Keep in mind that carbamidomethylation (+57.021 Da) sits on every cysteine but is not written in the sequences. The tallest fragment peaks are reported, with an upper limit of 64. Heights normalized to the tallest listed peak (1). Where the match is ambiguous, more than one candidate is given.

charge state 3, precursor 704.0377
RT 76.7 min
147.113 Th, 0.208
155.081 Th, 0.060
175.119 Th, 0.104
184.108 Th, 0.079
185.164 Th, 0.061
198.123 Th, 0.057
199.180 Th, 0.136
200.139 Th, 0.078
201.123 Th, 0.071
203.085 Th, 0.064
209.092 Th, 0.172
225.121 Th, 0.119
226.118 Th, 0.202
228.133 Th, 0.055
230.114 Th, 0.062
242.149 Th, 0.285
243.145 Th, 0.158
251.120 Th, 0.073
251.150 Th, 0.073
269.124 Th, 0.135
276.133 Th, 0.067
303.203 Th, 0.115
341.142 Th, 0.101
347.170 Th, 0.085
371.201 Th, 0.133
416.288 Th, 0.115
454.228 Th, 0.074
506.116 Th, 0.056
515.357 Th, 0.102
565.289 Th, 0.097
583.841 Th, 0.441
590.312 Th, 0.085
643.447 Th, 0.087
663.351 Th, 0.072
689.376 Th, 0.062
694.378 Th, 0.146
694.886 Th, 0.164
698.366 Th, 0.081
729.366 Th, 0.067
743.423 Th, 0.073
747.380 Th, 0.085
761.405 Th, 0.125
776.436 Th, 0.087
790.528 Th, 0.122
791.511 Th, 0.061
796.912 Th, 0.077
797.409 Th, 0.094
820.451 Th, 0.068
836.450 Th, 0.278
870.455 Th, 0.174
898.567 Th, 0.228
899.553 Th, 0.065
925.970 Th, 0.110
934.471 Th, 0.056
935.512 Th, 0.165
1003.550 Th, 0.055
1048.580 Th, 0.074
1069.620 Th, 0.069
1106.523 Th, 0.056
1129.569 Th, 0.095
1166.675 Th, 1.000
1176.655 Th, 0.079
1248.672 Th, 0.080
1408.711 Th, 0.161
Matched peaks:
mz,ion
147.113,y(1) +K
303.203,y(3) +GV
416.288,y(4) +I
515.357,y(5) +V
643.447,y(6) +K
790.528,y(7) +F
1248.672,y(11)
1408.711,y(12) +C
761.405,y(13)++ +I
796.912,y(14)++ +A
870.455,y(15)++ +F
934.471,y(16)++ +Q
243.145,b(2) +NK
371.201,b(3) +Q
925.970,y(16)-NH3++
226.118,b(2)-NH3
698.366,prec-NH3+++
347.170,int QFA
506.116,int CDDD
797.409,y(14)++ iso1
Assignment: NKQFAICDDDLFKVIGVK
Estimated confidence: high, 99%
Competing matches: n/a
Modifications: only the fixed ones
Formula: C95H152N24O28S
Theoretical neutral mass: 2109.0929 Da
Precursor mass error: -0.8 ppm
Intensity explained: 30%
Bonds covered: 12 of 17
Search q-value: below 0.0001
Protein: Upstream activation factor subunit spp27 (A0A7M7GD48)
Position in protein: 231-248
Organism: Nasonia vitripennis
Order not shown by the fragments: N1-K2, D8-L11, G16-V17

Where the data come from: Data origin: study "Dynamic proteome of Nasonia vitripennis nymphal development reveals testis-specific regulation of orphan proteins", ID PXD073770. Species of origin: Nasonia vitripennis. Proteomic profiling of heads, legs and testes of Nasonia vitripennis males across four successive pupal stages (white, red-eyed white, bicolor, black nymph), with a focus on testis differentiation. Each tissue and stage was sampled as three independent pools of 64 wasps. The digesting enzyme was trypsin. Note that the instrument was Q Exactive HF.